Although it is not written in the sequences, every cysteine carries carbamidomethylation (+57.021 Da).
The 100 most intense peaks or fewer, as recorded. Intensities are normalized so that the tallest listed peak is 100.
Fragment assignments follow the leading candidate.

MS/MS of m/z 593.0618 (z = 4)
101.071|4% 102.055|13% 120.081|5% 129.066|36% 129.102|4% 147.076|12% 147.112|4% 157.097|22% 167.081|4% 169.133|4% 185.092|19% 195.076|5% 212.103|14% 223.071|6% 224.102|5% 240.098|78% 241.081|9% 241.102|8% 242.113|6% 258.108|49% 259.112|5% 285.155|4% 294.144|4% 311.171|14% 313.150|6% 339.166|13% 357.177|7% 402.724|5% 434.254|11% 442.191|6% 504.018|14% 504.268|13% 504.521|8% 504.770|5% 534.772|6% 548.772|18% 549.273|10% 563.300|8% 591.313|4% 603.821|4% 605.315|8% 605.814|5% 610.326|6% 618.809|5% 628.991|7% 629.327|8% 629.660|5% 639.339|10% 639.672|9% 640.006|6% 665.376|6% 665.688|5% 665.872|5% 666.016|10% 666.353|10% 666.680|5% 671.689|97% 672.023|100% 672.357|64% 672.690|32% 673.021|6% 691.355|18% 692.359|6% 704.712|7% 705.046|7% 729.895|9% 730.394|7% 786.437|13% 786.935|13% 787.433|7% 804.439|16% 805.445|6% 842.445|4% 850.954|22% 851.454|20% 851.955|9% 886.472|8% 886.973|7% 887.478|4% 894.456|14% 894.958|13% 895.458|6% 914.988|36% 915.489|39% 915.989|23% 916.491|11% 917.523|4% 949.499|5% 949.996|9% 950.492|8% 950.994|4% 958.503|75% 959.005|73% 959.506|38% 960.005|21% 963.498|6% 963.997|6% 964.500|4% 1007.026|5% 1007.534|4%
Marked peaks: [(101.071, "Imm-Q"), (102.055, "a1+"), (129.066, "GA internal"), (129.102, "y1-H2O+"), (147.112, "y1+"), (157.097, "PS-CO internal"), (167.081, "PS-H2O internal"), (185.092, "PS internal"), (224.102, "PSG-H2O internal"), (240.098, "b2-H2O+"), (241.081, "b2-NH3+"), (241.102, "b2-H2O+ 13C"), (242.113, "PSG internal"), (258.108, "b2+"), (259.112, "b2+ 13C"), (313.150, "PSGA internal"), (339.166, "b3-H2O+"), (357.177, "b3+"), (402.724, "y6++"), (434.254, "y3+"), (442.191, "PSGAE internal"), (504.018, "y17++++"), (504.268, "y17++++ 13C"), (504.521, "y17++++ 13C2"), (504.770, "y17++++ 13C3"), (563.300, "y4+"), (610.326, "y15+++"), (639.339, "y16+++"), (639.672, "y16+++ 13C"), (640.006, "y16+++ 13C2"), (665.376, "y10++"), (665.872, "y10++ 13C"), (671.689, "y17+++"), (672.023, "y17+++ 13C"), (672.357, "y17+++ 13C2"), (672.690, "y17+++ 13C3"), (691.355, "y5+"), (692.359, "y5+ 13C"), (704.712, "y18+++"), (705.046, "y18+++ 13C"), (729.895, "y11++"), (730.394, "y11++ 13C"), (786.437, "y12++"), (786.935, "y12++ 13C"), (787.433, "y12++ 13C2"), (804.439, "y6+"), (805.445, "y6+ 13C"), (842.445, "y13-NH3++"), (850.954, "y13++"), (851.454, "y13++ 13C"), (851.955, "y13++ 13C2"), (886.472, "y14++"), (886.973, "y14++ 13C"), (887.478, "y14++ 13C2"), (914.988, "y15++"), (915.489, "y15++ 13C"), (915.989, "y15++ 13C2"), (916.491, "y15++ 13C3"), (917.523, "y7+"), (949.499, "y16-H2O++"), (949.996, "y16-NH3++"), (950.492, "y16-NH3++ 13C"), (950.994, "y16-NH3++ 13C2"), (958.503, "y16++"), (959.005, "y16++ 13C"), (959.506, "y16++ 13C2"), (960.005, "y16++ 13C3"), (1007.026, "y17++"), (1007.534, "y17++ 13C")]
Potential peptides:
1. EQVPSGAELERQQILQEMRK - near certain
PTMs: none
Backbone bonds with an ion: 15 of 19
Source protein: LIM domain only protein 7 (LMO7, Q8WWI1)
Location: 1457-1476

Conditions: The sample derives from Homo sapiens. Conditions of this sample: method: Q Exactive, LC-MS/MS. Enzyme used for proteolysis: trypsin. Ion dissociation was performed by HCD.